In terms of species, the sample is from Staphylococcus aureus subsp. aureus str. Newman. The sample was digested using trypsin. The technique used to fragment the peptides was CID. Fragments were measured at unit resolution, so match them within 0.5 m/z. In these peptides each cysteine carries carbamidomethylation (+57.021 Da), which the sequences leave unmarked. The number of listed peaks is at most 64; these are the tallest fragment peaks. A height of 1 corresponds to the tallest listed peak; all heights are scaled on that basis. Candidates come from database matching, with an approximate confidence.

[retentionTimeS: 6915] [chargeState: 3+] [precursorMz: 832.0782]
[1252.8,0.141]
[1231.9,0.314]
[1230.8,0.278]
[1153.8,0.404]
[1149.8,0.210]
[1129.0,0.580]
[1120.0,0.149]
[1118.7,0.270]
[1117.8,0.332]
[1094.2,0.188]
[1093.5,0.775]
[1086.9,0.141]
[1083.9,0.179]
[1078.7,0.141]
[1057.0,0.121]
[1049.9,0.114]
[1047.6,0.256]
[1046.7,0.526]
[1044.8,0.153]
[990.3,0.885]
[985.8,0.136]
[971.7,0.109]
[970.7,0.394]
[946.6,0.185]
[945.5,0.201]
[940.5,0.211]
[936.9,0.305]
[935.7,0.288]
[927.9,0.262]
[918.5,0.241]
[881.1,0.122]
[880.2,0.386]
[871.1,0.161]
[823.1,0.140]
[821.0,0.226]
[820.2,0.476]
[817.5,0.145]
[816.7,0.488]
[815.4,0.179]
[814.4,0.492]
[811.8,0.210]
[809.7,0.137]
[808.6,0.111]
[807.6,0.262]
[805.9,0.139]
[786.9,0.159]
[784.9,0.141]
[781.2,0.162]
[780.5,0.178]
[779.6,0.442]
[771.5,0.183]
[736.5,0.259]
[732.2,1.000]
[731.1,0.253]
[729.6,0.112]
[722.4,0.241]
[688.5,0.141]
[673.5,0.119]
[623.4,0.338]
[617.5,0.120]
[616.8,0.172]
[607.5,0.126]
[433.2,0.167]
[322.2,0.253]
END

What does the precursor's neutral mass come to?
Subtract 1.00728 from the m/z and multiply the result by 3: 2493.213 Da.

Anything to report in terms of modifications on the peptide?
Yes. Modification(s): a heavy SILAC label on R21.

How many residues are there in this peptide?
21 amino acid residues.

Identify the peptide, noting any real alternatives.
HTAPHVTLMDEIDVQALWDHR(+10.01), probability 99%

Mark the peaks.
322.2 [y2] | 616.8 [b11^2] | 623.4 [y4] | 673.5 [b12^2] | 731.1 [b13^2] | 736.5 [y5] | 807.6 [y6] | 808.6 [y6 iso1] | 871.1 [b16-18^2] | 880.2 [b16^2] | 935.7 [y7] | 936.9 [b17^2] | 1044.8 [y17^2] | 1093.5 [y18^2] | 1129.0 [y19^2] | 1149.8 [y9]

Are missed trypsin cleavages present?
No site was missed.

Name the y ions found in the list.
y2, y4, y5, y6, y7, y9, y17, y18 and y19.